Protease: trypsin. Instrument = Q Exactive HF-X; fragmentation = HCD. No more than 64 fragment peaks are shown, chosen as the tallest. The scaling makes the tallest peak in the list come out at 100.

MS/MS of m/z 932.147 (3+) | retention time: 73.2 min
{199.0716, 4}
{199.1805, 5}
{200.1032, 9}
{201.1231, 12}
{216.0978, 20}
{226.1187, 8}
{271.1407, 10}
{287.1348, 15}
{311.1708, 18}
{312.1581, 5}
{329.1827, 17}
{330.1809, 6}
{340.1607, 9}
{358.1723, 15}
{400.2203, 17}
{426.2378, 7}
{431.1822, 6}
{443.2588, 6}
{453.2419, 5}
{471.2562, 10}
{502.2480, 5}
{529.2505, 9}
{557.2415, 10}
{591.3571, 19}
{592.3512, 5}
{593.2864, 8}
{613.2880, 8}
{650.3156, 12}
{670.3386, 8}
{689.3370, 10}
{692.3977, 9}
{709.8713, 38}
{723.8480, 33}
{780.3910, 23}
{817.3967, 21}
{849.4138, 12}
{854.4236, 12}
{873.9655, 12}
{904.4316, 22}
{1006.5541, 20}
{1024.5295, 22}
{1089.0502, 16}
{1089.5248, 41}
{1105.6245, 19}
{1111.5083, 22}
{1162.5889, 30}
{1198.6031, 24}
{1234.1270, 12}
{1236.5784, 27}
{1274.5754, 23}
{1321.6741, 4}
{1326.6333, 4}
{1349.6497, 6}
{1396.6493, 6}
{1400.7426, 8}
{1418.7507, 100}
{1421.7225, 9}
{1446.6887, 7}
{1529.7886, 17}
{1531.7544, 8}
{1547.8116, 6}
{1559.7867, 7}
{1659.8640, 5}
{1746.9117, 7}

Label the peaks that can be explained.
692.3977 -> y_6; 1006.5541 -> y_9; 1105.6245 -> y_10; 1418.7507 -> y_13; 1746.9117 -> y_16; 873.9655 -> y_16²⁺; 1024.5295 -> y_19²⁺; 1089.0502 -> y_20²⁺; 1162.5889 -> y_21²⁺; 201.1231 -> b_2; 329.1827 -> b_3; 400.2203 -> b_4; 471.2562 -> b_5; 1400.7426 -> y_13-H2O; 1529.7886 -> y_14-NH3; 311.1708 -> b_3-H2O; 312.1581 -> b_3-NH3; 453.2419 -> b_5-H2O; 443.2588 -> a_5; 200.1032 -> internal QA; 216.0978 -> internal SQ; 226.1187 -> internal QP; 271.1407 -> internal QAA; 287.1348 -> internal SQA; 358.1723 -> internal SQAA

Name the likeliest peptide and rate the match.
LSQAAFETAESLQPTDVGKETPFSLK
Confidence: very strong, 99%